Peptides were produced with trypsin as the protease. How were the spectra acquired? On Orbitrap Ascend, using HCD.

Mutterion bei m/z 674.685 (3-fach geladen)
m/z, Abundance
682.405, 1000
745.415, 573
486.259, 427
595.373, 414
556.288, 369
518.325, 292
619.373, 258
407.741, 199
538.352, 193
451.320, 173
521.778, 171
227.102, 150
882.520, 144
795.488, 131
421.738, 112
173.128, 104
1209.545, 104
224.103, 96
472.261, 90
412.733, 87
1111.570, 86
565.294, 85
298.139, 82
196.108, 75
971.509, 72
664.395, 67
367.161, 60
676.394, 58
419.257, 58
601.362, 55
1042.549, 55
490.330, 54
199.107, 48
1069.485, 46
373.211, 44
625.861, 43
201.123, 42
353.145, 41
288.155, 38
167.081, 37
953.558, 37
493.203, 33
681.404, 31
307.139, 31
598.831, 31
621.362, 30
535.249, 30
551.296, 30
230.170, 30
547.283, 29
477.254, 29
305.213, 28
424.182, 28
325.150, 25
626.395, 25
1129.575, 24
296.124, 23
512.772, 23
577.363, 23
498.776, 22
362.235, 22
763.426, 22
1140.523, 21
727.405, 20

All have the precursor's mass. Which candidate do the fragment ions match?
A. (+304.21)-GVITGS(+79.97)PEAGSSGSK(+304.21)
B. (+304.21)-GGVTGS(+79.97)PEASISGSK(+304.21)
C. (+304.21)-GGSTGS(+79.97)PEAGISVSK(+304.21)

Answer: B ((+304.21)-GGVTGS(+79.97)PEASISGSK(+304.21)). Matches among the b and y ions: 5 for A, 14 for B and 4 for C.

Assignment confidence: secure, 99%
Fragment assignments: y4 at 682.405, b6-H3PO4 at 745.415, y3 at 595.373, b3 at 518.325, b4 at 619.373, y2 at 538.352, y1 at 451.320, int(PE) at 227.102, y6 at 882.520, y5 at 795.488, int(VT-CO) at 173.128, b10-H2O at 1209.545, int(PEA) at 298.139, b8-H3PO4 at 971.509, y4-H2O at 664.395, b5 at 676.394, b2 at 419.257, b4-H2O at 601.362, b9-H3PO4 at 1042.549, a3 at 490.330, int(PE-CO) at 199.107, b8 at 1069.485, int(VT) at 201.123, int(SIS) at 288.155, y7 at 953.558, intact tag at 305.213, b10-H3PO4 at 1129.575, y3-H2O at 577.363, b1 at 362.235, b9 at 1140.523